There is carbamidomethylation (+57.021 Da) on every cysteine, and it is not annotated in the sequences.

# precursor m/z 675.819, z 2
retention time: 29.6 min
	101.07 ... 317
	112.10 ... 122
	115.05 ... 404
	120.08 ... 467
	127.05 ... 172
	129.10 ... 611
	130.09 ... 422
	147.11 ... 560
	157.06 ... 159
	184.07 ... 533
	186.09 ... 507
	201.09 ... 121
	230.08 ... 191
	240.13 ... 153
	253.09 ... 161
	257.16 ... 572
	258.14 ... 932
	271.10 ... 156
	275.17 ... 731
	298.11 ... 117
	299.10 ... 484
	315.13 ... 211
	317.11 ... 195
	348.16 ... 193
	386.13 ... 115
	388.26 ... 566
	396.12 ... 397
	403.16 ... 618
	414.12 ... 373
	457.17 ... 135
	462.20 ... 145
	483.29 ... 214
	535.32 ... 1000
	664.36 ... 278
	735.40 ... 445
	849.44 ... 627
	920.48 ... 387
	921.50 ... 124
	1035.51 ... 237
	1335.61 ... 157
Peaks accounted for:
* 147.11 = y1 +K
* 275.17 = y2 +Q
* 388.26 = y3 +L
* 535.32 = y4 +F
* 664.36 = y5 +E
* 735.40 = y6 +A
* 849.44 = y7 +N
* 920.48 = y8 +A
* 1035.51 = y9 +D
* 115.05 = b2 +GG
* 129.10 = y1-H2O
* 130.09 = y1-NH3
* 257.16 = y2-H2O
* 258.14 = y2-NH3
* 184.07 = b3-H2O
* 298.11 = b4-H2O
* 299.10 = b4-NH3
* 414.12 = b5-NH3
* 186.09 = int. AN
* 201.09 = int. AE
* 230.08 = int. ND
* 315.13 = int. NAE
* 317.11 = int. SND
* 348.16 = int. AEF
* 462.20 = int. NAEF
* 101.07 = Q immonium
* 120.08 = F immonium
ID: GGSNDANAEFLQK, secure, 99%
Mods: none
Formula: C56H87N17O22
Explained intensity: 81%
Backbone bonds with an ion: 10 of 12
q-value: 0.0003
Protein match: M18 family aminopeptidase (TPE_1815, S6A8R5)
Residues: 383-395
Order taken from the database: S3-N4

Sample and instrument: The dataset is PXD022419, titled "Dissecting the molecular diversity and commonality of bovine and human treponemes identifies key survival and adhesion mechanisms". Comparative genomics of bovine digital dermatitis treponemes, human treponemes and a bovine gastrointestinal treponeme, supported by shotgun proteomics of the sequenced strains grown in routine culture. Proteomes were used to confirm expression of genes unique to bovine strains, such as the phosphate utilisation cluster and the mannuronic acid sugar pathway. Experimental condition: organism: Treponema pedis; material: cell pellet. Proteolytic enzyme: trypsin. The mass spectrometer used for acquisition was Q Exactive.